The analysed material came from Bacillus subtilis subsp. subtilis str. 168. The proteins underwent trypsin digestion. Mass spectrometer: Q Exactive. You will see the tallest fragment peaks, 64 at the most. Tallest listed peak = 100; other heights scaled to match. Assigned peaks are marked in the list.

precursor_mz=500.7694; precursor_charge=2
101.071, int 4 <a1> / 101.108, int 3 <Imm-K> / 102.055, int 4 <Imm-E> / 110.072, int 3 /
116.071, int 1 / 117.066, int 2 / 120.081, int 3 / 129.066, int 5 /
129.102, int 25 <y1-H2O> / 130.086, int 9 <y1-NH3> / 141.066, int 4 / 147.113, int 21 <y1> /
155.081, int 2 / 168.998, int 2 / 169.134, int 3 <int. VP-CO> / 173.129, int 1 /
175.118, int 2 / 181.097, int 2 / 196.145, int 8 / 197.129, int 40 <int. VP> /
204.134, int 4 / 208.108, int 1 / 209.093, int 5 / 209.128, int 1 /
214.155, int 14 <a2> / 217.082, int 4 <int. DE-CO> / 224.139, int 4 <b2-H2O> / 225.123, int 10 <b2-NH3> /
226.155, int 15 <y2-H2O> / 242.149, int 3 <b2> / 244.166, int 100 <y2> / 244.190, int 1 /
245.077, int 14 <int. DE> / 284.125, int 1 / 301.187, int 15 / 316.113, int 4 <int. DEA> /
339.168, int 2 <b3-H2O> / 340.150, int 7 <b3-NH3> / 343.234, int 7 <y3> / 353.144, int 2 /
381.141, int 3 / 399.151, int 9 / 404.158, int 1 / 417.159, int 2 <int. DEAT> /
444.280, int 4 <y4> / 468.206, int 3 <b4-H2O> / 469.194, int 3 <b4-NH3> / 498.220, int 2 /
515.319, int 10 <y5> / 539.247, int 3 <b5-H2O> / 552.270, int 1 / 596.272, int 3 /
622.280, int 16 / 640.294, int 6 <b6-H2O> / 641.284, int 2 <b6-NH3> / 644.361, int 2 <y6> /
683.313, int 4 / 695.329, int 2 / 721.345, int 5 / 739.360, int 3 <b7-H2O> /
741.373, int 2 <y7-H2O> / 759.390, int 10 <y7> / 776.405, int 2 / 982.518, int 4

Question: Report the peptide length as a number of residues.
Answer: It contains 9 residues.

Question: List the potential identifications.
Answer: QLDEATVPK
Estimated confidence: very high
Other possibilities: n/a

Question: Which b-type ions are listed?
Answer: b2.